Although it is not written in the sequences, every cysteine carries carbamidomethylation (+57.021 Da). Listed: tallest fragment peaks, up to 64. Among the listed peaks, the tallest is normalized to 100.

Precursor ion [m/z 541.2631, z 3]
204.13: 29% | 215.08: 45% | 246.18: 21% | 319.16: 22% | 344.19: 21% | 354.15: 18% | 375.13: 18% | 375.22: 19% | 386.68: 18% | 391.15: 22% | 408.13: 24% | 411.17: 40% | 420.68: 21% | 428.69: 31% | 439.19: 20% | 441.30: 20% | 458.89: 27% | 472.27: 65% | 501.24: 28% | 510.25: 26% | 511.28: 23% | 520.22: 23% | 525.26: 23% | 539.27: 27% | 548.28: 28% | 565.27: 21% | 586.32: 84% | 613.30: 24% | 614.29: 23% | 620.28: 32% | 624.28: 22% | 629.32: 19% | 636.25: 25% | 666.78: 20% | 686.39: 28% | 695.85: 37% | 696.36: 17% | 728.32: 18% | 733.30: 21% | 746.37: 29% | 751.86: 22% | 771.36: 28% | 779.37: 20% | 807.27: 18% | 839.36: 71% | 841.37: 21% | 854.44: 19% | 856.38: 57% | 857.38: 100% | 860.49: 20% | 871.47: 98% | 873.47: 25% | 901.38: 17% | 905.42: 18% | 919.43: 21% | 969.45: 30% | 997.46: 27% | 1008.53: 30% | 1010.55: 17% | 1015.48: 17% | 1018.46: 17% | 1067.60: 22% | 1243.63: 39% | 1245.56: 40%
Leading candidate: MTFFSHWVNPEVK, probability 99%
Modifications: none
Calculated mass: 1620.7759 Da
Error: -5.2 ppm
Share of listed intensity explained: 30%
Bond coverage: 7 of 12
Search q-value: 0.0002
Taxon: Mus musculus
Observed mass: 1620.767 Da
Annotated peaks: y7 at 871.47; y5 at 586.32; y4 at 472.27; b2-H2O at 215.08; internal-SHW at 411.17; y8 at 1008.53; y9++ at 548.28; y9-H2O++ at 539.27; y10-NH3++ at 613.30; b10++ at 624.28; y2 at 246.18; b6-H2O at 733.30; y3 at 375.22; y7-NH3 at 854.44; b8-H2O at 1018.46

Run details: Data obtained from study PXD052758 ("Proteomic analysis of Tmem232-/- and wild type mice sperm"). The sample material stems from Mus musculus. The sample: material: sperm from caudal epididymis; time: 8 weeks old; multiplexed genotypes: Tmem232 knockout and wild type. For digestion, trypsin was used. Data were collected on timsTOF Pro. Charge deconvolution was applied to those fragments whose charge was readable.